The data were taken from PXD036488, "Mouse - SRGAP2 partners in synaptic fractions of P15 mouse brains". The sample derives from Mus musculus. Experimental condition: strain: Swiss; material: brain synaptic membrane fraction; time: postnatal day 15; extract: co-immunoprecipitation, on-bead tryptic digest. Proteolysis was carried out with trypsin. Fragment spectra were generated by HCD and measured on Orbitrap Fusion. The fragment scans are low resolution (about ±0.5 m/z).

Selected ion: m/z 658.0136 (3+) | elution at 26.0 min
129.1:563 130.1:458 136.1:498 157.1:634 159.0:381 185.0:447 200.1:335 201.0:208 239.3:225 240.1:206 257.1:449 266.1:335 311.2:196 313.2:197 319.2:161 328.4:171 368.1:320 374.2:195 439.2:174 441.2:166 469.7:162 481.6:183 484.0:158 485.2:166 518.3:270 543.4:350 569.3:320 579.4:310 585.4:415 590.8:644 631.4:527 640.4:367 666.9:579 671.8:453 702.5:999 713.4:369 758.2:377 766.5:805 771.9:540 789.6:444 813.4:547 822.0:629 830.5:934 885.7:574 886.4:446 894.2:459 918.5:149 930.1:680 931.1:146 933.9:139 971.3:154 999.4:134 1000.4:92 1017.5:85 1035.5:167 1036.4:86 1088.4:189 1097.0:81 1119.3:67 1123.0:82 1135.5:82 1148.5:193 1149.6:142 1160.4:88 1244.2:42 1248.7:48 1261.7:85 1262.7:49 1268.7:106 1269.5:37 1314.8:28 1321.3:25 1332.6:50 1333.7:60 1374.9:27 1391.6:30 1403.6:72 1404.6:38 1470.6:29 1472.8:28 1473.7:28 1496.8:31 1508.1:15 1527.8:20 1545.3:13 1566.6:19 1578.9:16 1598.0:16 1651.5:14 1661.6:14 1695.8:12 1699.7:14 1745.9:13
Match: LAQQQAALLM[+15.9949]QQEERAK (prob. 99%)
Mods: oxidation on M10; Mass error: -0.9 ppm; Bonds covered: 10 of 16; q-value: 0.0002; Protein's organism: Mus musculus; Measured neutral mass: 1971.019 Da
Ion assignments: 129.1 (y1-H2O), 157.1 (a2), 185.0 (b2), 200.1 (y2-H2O), 313.2 (b3), 374.2 (y3), 441.2 (b4), 469.7 (b9++), 485.2 (y4-H2O), 518.3 (y8++), 569.3 (b5), 631.4 (y10++), 640.4 (b6), 666.9 (y11++), 702.5 (y12++), 766.5 (y13++), 830.5 (y14++), 894.2 (y15++), 930.1 (y16++), 1017.5 (y8-H2O), 1035.5 (y8), 1036.4 (y8 isotope), 1148.5 (y9), 1149.6 (y9 isotope), 1261.7 (y10), 1262.7 (y10 isotope), 1314.8 (y11-H2O), 1332.6 (y11), 1403.6 (y12), 1404.6 (y12 isotope)